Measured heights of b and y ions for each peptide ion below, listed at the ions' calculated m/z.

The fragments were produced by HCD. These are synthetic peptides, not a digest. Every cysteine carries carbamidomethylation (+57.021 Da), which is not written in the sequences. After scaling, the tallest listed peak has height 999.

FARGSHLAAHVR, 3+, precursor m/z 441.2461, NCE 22
175.119 99 y1
328.667 695 b6^2
333.706 338 y6^2
385.209 966 b7^2
411.246 87 y3
420.727 692 b8^2
456.246 176 b9^2
482.283 459 y4
553.320 999 y5
574.310 69 b11^2
656.326 935 b6
666.405 82 y6

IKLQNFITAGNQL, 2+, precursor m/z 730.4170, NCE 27
132.102 44 y1
242.186 292 b2
260.160 487 y2
355.270 95 b3
372.724 8 b6^2
374.203 147 y3
429.266 5 b7^2
431.225 195 y4
479.790 61 b8^2
483.329 182 b4
502.262 300 y5
515.308 33 b9^2
543.819 63 b10^2
597.372 132 b5
600.840 349 b11^2
603.310 667 y6
664.870 810 b12^2
673.875 15 y12^2
716.394 152 y7
744.440 399 b6
857.524 999 b7
863.462 43 y8
958.572 435 b8
977.505 42 y9
1029.609 496 b9
1086.631 294 b10
1200.674 418 b11
1218.648 45 y11
1328.732 34 b12
1346.743 18 y12

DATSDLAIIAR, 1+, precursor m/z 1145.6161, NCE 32
175.119 304 y1
246.156 63 y2
288.119 55 b3
359.240 54 y3
375.151 28 b4
472.324 40 y4
490.178 125 b5
543.361 65 y5
603.262 136 b6
656.445 999 y6
674.299 387 b7
771.472 42 y7
787.383 146 b8
858.504 36 y8
900.467 32 b9
959.552 18 y9
1030.589 721 y10

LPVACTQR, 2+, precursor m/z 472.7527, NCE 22
175.119 36 y1
211.144 152 b2
310.213 83 b3
367.684 69 y6^2
381.250 39 b4
404.225 27 y3
416.211 999 y7^2
541.280 7 b5
564.256 117 y4
635.293 311 y5
734.361 260 y6
831.414 102 y7

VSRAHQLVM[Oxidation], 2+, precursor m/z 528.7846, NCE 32
166.053 438 y1
187.108 5 b2
265.122 299 y2
276.156 19 b5^2
340.185 999 b6^2
343.209 36 b3
378.206 37 y3
396.727 853 b7^2
414.246 28 b4
435.734 5 y7^2
446.262 210 b8^2
479.250 18 y8^2
506.264 21 y4
551.305 275 b5
643.323 13 y5
679.363 248 b6
714.360 4 y6
792.448 230 b7
870.461 6 y7
891.516 103 b8
957.493 9 y8

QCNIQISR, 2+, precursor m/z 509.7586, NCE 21
175.119 64 y1
262.151 430 y2
289.096 125 b2
365.714 24 y6^2
375.235 465 y3
403.139 19 b3
445.729 27 y7^2
503.294 999 y4
516.224 76 b4
616.378 156 y5
730.421 385 y6
890.451 66 y7

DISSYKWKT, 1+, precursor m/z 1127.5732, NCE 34
229.118 999 b2
248.160 183 y2
316.150 324 b3
403.182 253 b4
562.335 378 y4
566.246 124 b5
694.341 95 b6
725.398 87 y5
812.430 48 y6
880.420 714 b7
899.462 63 y7
1008.515 117 b8
1012.546 36 y8

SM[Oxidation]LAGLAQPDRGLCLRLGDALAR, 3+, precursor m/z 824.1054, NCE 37
175.119 695 y1
235.075 405 b2
348.159 117 b3
419.196 42 b4
430.277 999 y4
492.801 57 y9^2
602.326 54 y6
657.869 167 y12^2
715.410 158 y7
735.920 406 y13^2
941.507 46 y17^2
1026.560 55 y19^2

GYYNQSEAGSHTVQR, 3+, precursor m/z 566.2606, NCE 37
175.119 488 y1
221.092 320 b2
303.178 281 y2
320.680 209 y5^2
364.196 109 y6^2
384.155 32 b3
392.707 263 y7^2
402.246 305 y3
428.225 459 y8^2
492.746 129 y9^2
498.198 31 b4
503.294 713 y4
536.263 492 y10^2
600.292 85 y11^2
657.313 101 y12^2
727.385 313 y6
738.845 61 y13^2
784.406 942 y7
855.443 999 y8
984.486 540 y9
1071.518 733 y10
1199.576 80 y11
1313.619 36 y12

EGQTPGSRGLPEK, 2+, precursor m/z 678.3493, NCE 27
147.113 140 y1
315.130 188 b3
373.208 641 y3
416.178 234 b4
470.764 181 y9^2
486.292 28 y4
521.288 185 y10^2
585.317 60 y11^2
605.297 62 b12^2
613.828 317 y12^2
813.385 33 b8
843.468 54 y8
940.521 999 y9
983.490 606 b10
1041.569 184 y10
1209.586 183 b12

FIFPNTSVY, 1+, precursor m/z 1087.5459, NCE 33
182.081 67 y1
261.160 975 b2
281.150 179 y2
368.182 38 y3
408.228 130 b3
469.229 129 y4
505.281 68 b4
680.325 999 y6
720.372 71 b6
807.404 40 b7
827.393 376 y7
906.472 21 b8

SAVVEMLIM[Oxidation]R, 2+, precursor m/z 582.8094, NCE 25
159.076 343 b2
175.119 345 y1
258.145 704 b3
357.213 133 b4
454.241 215 y7^2
486.256 129 b5
503.775 414 y8^2
679.363 310 y5
808.406 999 y6
843.464 181 b8
907.474 921 y7
1006.542 206 y8

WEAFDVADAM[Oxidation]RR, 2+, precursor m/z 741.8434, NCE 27
175.119 288 y1
316.129 296 b2
331.220 32 y2
368.182 24 y6^2
387.166 216 b3
417.716 999 y7^2
475.230 78 y8^2
534.235 63 b4
548.764 59 y9^2
549.293 886 y4
584.282 736 y10^2
648.804 44 y11^2
649.262 265 b5
664.320 48 y5
735.357 74 y6
748.330 114 b6
819.367 40 b7
834.425 185 y7
934.394 380 b8
949.452 44 y8
1096.520 22 y9
1167.557 51 y10
1308.568 60 b11

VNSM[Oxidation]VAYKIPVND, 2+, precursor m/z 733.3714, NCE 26
134.045 14 y1
214.119 157 b2
248.088 443 y2
301.151 85 b3
347.156 29 y3
444.209 999 y4
448.186 178 b4
455.229 14 b8^2
511.771 9 b9^2
547.254 104 b5
557.293 111 y5
560.297 52 b10^2
583.300 24 y10^2
609.831 19 b11^2
618.292 93 b6
626.816 50 y11^2
666.853 30 b12^2
683.837 16 y12^2
685.388 197 y6
781.355 72 b7
848.451 238 y7
909.450 64 b8
919.488 394 y8
1018.557 160 y9
1022.534 439 b9
1119.587 25 b10
1165.592 38 y10
1218.655 132 b11
1252.624 83 y11
1366.667 4 y12